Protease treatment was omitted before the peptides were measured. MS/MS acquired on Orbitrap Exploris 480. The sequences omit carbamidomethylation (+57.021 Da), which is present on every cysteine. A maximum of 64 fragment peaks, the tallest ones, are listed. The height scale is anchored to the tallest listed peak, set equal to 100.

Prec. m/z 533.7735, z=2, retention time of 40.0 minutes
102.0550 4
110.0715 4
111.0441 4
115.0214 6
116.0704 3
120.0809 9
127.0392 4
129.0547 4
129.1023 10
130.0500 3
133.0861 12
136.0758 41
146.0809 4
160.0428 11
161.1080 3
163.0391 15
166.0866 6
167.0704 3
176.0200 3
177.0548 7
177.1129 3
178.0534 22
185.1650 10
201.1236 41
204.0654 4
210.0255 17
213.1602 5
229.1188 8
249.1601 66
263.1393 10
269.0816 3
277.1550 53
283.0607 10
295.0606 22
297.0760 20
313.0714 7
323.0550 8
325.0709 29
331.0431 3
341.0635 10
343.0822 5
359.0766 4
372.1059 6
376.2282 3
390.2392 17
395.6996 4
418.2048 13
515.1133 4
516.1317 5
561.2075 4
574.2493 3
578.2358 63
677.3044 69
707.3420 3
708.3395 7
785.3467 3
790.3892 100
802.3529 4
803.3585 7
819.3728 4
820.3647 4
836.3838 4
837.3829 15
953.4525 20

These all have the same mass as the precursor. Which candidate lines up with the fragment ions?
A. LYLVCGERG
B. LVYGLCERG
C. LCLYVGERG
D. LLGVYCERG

Chosen: A (LYLVCGERG). The b and y ion matches total 8 for A, 3 for B, 2 for C and 1 for D.

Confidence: 99%
Fragment ions: [(790.3892, "y7"), (677.3044, "y6"), (249.1601, "a2"), (578.2358, "y5"), (277.1550, "b2"), (136.0758, "imm(Y)"), (953.4525, "y8"), (390.2392, "b3"), (418.2048, "y4"), (185.1650, "LV-CO internal"), (213.1602, "LV internal"), (102.0550, "imm(E)"), (395.6996, "y7(2+)"), (561.2075, "y5-NH3")]